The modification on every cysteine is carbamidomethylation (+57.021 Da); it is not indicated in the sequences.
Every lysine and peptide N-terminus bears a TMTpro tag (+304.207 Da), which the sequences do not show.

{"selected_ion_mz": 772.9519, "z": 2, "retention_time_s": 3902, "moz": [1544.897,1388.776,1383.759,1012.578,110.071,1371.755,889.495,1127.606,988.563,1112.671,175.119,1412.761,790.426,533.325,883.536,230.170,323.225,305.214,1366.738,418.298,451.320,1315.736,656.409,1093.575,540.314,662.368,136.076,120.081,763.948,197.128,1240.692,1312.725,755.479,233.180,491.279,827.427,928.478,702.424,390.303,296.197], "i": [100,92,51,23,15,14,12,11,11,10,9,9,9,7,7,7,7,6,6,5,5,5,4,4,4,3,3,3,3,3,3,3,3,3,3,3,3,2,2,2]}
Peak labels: y1 (175.12), y6 (656.41), y7 (755.48), y8 (883.54), y9 (1012.58), y10 (1127.61), b1 (418.30), b2 (533.33), b3 (662.37), b4 (790.43), b5 (889.50), b6 (988.56), y5-NH3 (540.31), a1 (390.30), parent-H2O²⁺ (763.95), parent (1544.90), int VVP (296.20), intact tag (305.21)
Peptide: LDEQVVPVVSR (prob. 99%)
PTMs: only the fixed ones
Elemental formula: C62[13C]7H118N16[15N]2O21
Error: -0.1 ppm
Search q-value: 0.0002
Organism: Rattus norvegicus
Neutral mass: 1543.889 Da

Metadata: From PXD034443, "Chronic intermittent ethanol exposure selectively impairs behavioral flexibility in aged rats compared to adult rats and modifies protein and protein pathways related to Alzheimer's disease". Sample from Rattus norvegicus. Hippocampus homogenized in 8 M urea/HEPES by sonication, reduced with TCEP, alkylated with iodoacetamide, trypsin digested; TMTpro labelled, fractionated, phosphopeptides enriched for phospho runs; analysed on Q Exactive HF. Conditions of this sample: material: hippocampus; time: young adult (8 weeks old at start); tmt mix: ethanol gavage and water gavage rats; fraction: 21. Protein cleavage by trypsin. Mass spectrometer used: Q Exactive HF.